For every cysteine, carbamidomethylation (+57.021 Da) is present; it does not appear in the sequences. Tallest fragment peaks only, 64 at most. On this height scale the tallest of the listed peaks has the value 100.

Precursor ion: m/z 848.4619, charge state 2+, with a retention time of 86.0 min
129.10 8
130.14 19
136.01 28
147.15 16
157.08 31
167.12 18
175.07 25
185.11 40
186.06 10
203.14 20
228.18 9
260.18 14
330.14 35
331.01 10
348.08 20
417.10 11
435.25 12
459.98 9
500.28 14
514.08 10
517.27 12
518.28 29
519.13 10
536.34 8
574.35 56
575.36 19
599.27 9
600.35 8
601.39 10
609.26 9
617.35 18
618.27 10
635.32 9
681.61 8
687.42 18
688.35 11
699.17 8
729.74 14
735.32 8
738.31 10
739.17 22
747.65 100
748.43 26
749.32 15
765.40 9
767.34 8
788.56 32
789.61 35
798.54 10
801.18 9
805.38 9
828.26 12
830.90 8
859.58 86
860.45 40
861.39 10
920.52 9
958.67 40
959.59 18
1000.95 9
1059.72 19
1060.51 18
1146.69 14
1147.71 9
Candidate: TTPSYSTVATIGGSLLK, 0.99
Modified residues: none
Monoisotopic mass: 1694.9091 Da
Precursor mass error: +0.1 ppm
Matched intensity: 55%
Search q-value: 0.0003
Stretches of unproven order: S4-Y5, G13-L15
Assigned peaks:
y1 147.15
y2 260.18
y5 517.27
y6 574.35
y7 687.42
y8 788.56
y9 859.58
y10 958.67
y11 1059.72
y12 1146.69
y14++ 699.17
y15++ 747.65
b2 203.14
b7 738.31
y1-H2O 129.10
y1-NH3 130.14
b2-H2O 185.11
a2 175.07
a6 609.26
Imm-Y 136.01
y6 13C 575.36
y7 13C 688.35
y9 13C 860.45
y10 13C 959.59
y12 13C 1147.71

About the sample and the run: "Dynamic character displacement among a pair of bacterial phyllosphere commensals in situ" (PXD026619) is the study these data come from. Species listed for the study: Rhizobium sp. Leaf68 and Sphingomonas sp. Leaf257. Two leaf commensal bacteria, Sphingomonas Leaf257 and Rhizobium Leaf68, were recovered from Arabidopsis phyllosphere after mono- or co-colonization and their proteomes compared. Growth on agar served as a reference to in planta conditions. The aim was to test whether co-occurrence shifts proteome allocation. Enzymatic digestion was performed using trypsin. Data were collected with HCD fragmentation on Orbitrap Fusion. Low-resolution MS/MS; allow 0.5 m/z on fragment masses.